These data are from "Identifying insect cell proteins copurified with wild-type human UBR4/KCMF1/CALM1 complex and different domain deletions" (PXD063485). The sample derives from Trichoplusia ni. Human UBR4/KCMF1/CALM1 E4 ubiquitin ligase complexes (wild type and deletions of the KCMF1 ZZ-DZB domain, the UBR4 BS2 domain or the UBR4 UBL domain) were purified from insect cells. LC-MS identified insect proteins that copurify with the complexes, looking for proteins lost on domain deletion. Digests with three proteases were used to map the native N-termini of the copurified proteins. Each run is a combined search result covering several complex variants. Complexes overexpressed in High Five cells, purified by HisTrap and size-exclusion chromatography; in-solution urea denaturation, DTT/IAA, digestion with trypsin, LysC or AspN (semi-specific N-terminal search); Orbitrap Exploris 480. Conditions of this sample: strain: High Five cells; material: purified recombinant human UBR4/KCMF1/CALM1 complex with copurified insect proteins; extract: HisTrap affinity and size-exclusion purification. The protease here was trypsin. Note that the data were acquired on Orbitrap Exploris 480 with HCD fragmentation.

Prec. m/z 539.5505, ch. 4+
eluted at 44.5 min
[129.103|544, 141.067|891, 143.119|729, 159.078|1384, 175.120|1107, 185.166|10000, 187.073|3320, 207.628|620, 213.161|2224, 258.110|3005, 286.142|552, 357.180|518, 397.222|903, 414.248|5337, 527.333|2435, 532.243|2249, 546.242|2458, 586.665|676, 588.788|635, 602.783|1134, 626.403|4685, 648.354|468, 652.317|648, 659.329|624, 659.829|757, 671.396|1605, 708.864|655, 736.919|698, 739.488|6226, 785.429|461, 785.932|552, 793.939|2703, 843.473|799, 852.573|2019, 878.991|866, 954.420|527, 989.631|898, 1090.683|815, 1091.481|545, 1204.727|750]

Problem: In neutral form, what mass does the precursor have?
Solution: M = (m/z − 1.00728) × 4 = 2154.173 Da.

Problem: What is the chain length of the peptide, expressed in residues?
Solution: The peptide is 20 residues long.

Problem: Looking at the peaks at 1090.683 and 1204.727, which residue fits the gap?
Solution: Spacing 114.044 -> asparagine (N), residue mass 114.043.

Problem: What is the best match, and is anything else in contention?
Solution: LVGEAVNMHNTHIIVIPAAR (confidence 99%)

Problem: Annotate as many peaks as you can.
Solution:
159.078,internal GE-28
175.120,y1
185.166,a2
187.073,internal GE
207.628,y4(2+)
213.161,b2
258.110,internal GEA
286.142,internal VGE
357.180,internal VGEA
397.222,y4-17
414.248,y4
527.333,y5
626.403,y6
648.354,y18(3+)
652.317,b12(2+)
671.396,y12(2+)
708.864,b13(2+)
736.919,y13(2+)
739.488,y7
785.429,y14-17(2+)
785.932,y14-17(2+)+i
793.939,y14(2+)
843.473,y15(2+)
852.573,y8
878.991,y16(2+)
989.631,y9
1090.683,y10
1204.727,y11

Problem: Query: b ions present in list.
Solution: b2, b12 and b13.

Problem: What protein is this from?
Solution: Xaa-Pro aminopeptidase 3 (LOC113494580, A0A7E5VKQ5), residues 87 to 106.

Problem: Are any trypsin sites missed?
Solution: None.